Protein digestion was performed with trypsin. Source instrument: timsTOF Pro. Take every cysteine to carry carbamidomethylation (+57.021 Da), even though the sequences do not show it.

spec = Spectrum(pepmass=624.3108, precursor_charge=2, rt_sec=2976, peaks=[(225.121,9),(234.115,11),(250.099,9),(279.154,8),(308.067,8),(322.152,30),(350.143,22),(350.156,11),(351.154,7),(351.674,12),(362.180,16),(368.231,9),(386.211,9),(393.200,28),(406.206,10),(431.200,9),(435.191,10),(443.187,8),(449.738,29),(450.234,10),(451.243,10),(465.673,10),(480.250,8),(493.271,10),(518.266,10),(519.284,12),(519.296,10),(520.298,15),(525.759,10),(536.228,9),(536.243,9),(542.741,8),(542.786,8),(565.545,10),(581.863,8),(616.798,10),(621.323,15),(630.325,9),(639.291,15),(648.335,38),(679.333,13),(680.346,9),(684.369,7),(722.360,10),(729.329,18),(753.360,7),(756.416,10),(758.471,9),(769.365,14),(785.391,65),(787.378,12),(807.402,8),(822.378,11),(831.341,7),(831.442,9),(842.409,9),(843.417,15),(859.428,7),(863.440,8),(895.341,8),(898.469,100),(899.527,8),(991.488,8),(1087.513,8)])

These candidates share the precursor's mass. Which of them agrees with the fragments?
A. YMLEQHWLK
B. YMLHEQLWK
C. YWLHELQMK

C, YWLHELQMK. Matches among the b and y ions: 1 for A, 1 for B and 11 for C.

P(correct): 99%
Fragment assignments: a2 (322.152) | b2 (350.156) | y6^2 (393.200) | y3 (406.206) | y7^2 (449.738) | int. LHEL (493.271) | y4 (519.296) | b8-NH3^2 (542.741) | y8^2 (542.786) | y5-H2O (630.325) | y5 (648.335) | b5 (729.329) | y6 (785.391) | b6 (842.409) | y7 (898.469)